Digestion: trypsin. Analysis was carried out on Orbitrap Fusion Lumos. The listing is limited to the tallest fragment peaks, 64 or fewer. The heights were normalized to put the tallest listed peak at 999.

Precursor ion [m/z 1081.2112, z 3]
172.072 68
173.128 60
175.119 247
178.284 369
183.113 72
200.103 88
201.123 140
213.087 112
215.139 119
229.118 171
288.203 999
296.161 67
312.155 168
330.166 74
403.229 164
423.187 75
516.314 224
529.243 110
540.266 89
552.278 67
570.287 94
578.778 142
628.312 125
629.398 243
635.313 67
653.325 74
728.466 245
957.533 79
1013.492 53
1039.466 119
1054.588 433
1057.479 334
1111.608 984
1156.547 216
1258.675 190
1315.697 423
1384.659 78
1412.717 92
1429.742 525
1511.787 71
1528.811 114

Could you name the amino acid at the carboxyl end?
Arginine, written R.

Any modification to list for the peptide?
No.

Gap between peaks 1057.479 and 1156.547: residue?
The two peaks differ by 99.068; this matches valine (V), residue mass 99.068.

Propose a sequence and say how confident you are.
EIAQQTEQEVVEVETVNGFGPNDVILDIR
Match confidence: 99%

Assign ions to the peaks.
int(NG) = 172.07 | int(TV-CO) = 173.13 | y1 = 175.12 | int(TV-H2O) = 183.11 | int(AQ) = 200.10 | int(TV) = 201.12 | a2 = 215.14 | int(EV) = 229.12 | y2 = 288.20 | b3-H2O = 296.16 | int(VET-H2O) = 312.16 | int(VET) = 330.17 | y3 = 403.23 | y4 = 516.31 | b5-H2O = 552.28 | b5 = 570.29 | y5 = 629.40 | b6-H2O = 653.33 | y6 = 728.47 | y8 = 957.53 | b9-H2O = 1039.47 | y9 = 1054.59 | b9 = 1057.48 | y10 = 1111.61 | b10 = 1156.55 | y11 = 1258.68 | y12 = 1315.70 | b12 = 1384.66 | y13-NH3 = 1412.72 | y13 = 1429.74 | y14-NH3 = 1511.79 | y14 = 1528.81

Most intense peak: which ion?
For m/z 288.203, the assignment is y2: the last 2 residues (IR), charge 1+.

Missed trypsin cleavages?
It has none.